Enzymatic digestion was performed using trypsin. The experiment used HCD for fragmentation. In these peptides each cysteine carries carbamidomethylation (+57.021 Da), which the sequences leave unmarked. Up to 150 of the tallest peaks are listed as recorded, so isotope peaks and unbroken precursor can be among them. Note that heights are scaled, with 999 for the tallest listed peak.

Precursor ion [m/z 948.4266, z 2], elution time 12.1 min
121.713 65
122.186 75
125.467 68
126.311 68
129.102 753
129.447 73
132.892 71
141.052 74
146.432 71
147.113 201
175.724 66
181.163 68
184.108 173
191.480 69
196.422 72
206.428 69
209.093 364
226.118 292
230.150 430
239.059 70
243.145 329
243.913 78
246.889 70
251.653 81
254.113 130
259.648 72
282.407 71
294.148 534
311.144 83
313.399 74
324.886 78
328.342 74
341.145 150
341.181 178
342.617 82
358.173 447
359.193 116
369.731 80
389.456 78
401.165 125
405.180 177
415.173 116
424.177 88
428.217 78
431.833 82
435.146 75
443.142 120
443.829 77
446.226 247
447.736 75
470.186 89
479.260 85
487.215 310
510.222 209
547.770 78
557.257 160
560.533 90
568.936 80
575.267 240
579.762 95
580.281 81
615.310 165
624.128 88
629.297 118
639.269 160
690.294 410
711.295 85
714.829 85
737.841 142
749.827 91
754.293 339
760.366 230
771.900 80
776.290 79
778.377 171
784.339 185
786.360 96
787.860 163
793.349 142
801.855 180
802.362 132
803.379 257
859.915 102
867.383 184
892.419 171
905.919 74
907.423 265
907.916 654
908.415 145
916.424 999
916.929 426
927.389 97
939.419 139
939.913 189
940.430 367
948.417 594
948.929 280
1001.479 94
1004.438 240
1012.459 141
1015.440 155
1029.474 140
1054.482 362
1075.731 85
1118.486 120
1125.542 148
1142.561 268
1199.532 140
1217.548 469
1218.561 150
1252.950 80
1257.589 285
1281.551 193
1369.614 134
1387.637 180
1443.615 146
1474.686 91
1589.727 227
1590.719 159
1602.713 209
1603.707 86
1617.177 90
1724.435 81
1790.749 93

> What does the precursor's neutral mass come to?
1894.839 Da, calculated as (m/z − 1.00728) × 2.

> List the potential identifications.
NKDEKYNHIDESEM(+15.99)K
Estimated probability: 0.99

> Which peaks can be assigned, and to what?
precursor-CH4SO++ (916.424); y1-H2O (129.102); y2 (294.148); y10-CH4SO (1217.548); b3 (358.173); y2-CH4SO (230.150); precursor-CH4SO++ 13C (916.929); y6-CH4SO (690.294); y9-CH4SO (1054.482); y6 (754.293); b2 (243.145); b4 (487.215); b2-NH3 (226.118); b10 (1257.589); b9 (1142.561); y7-CH4SO (803.379); y4-CH4SO (446.226); y8 (1004.438); y5-CH4SO (575.267); b6-H2O (760.366); y4 (510.222); b13 (1602.713); y1 (147.113); y10 (1281.551); precursor-NH3++ (939.913); y7 (867.383); b13++ (801.855); y3-H2O (405.180); b7 (892.419); b6 (778.377); b5 (615.310); y5 (639.269); y10-CH4SO 13C (1218.561); b3-NH3 (341.145); b9-NH3 (1125.542); b13-NH3++ (793.349); b8-NH3 (1012.459); b8 (1029.474); precursor-H2O++ (939.419); b11-NH3 (1369.614); b13++ 13C (802.362); y9 (1118.486); b10++ (629.297); int YNH (415.173); y3-CH4SO (359.193); a8 (1001.479); y12-CH4SO (1474.686); b4-NH3 (470.186); b13 13C (1603.707)

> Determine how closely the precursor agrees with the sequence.
m/z (calc) = 948.4256; error = +1.0 ppm.